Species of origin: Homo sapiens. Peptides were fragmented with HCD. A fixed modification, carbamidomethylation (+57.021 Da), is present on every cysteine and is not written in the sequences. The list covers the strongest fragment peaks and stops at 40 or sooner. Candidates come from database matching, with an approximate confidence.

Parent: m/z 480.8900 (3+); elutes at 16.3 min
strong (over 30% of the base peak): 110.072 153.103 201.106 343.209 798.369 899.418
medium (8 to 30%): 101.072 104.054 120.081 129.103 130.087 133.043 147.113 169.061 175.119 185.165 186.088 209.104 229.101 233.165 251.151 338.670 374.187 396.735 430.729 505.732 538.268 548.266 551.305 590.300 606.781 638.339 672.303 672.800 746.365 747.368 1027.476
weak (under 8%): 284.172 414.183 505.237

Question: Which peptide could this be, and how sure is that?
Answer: PMGQQTCSAHPAR
Match probability: 99%
Also possible: none

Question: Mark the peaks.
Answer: 101.07 [immonium Q], 104.05 [immonium M], 110.07 [immonium H], 133.04 [immonium C(cam)], 175.12 [y_1], 186.09 [int GQ], 201.11 [a_2], 209.10 [int AH], 229.10 [b_2], 343.21 [y_3], 414.18 [b_4], 505.24 [y_9-H2O++], 505.73 [y_9-NH3++], 551.31 [y_5], 606.78 [y_11++], 638.34 [y_6], 672.30 [y_12++], 672.80 [y_12++ isotope], 798.37 [y_7], 899.42 [y_8], 1027.48 [y_9]

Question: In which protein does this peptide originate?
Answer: H/ACA ribonucleoprotein complex subunit 3 (NOP10, Q9NPE3), residues 22 to 34.